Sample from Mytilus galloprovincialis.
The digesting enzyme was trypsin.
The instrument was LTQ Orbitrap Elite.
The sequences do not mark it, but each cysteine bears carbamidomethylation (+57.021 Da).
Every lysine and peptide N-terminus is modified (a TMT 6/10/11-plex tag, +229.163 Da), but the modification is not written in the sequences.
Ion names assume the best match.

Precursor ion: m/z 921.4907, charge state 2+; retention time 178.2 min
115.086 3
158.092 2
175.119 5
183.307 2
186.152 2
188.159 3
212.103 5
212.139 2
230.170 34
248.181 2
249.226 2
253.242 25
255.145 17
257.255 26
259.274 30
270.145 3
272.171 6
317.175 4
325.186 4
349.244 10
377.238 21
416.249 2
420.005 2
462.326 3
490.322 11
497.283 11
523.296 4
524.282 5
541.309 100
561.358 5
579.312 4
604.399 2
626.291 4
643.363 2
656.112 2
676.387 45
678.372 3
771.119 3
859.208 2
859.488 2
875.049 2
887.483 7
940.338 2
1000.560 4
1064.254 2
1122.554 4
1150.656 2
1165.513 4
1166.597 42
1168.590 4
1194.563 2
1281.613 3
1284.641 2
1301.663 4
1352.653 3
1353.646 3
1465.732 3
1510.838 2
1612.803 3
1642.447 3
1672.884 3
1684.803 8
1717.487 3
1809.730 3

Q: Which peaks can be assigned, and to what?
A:
175.119  y1
272.171  y2
541.309  y5
1166.597  y10
1281.613  y11
1352.653  y12
1465.732  y13
377.238  b1
490.322  b2
561.358  b3
676.387  b4
887.483  b6
1000.560  b7
1301.663  b9
158.092  y1-NH3
255.145  y2-NH3
523.296  y5-H2O
524.282  y5-NH3
1284.641  b9-NH3
349.244  a1
462.326  a2
859.488  a6
212.103  int(PN)
270.145  int(PAT)
325.186  int(PNL)
626.291  int(PNLWD)
230.170  cleaved tag
1353.646  y12 isotope

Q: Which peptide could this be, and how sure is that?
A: FIADPNLWDPATPR - 99%